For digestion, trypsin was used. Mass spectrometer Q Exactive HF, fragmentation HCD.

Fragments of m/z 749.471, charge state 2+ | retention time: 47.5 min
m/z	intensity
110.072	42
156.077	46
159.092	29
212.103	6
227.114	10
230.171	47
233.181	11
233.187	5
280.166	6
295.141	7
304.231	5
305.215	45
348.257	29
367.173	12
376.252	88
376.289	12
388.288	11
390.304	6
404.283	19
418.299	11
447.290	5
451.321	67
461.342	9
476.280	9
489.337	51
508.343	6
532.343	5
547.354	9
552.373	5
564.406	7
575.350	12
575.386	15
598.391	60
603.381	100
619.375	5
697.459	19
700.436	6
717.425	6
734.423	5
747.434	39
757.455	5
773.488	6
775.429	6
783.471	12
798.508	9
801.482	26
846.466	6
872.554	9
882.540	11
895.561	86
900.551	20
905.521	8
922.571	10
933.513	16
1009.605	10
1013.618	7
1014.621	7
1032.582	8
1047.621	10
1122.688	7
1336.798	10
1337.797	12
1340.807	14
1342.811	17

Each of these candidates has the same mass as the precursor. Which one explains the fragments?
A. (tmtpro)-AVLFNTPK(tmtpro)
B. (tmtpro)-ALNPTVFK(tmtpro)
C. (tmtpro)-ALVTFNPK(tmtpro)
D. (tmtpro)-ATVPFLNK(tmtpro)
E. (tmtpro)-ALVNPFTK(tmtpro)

(tmtpro)-ALNPTVFK(tmtpro), candidate B. b and y ions matched in the spectrum: 4 for A, 14 for B, 6 for C, 5 for D and 7 for E.

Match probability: 99%
Labelled peaks:
212.103 → int NP
305.215 → cleaved tag
348.257 → a1
376.252 → b1
451.321 → y1
461.342 → a2
489.337 → b2
575.386 → a3
598.391 → y2
603.381 → b3
697.459 → y3
700.436 → b4
773.488 → a5
783.471 → b5-H2O
798.508 → y4
801.482 → b5
872.554 → a6
882.540 → b6-H2O
895.561 → y5
900.551 → b6
1009.605 → y6
1047.621 → b7
1122.688 → y7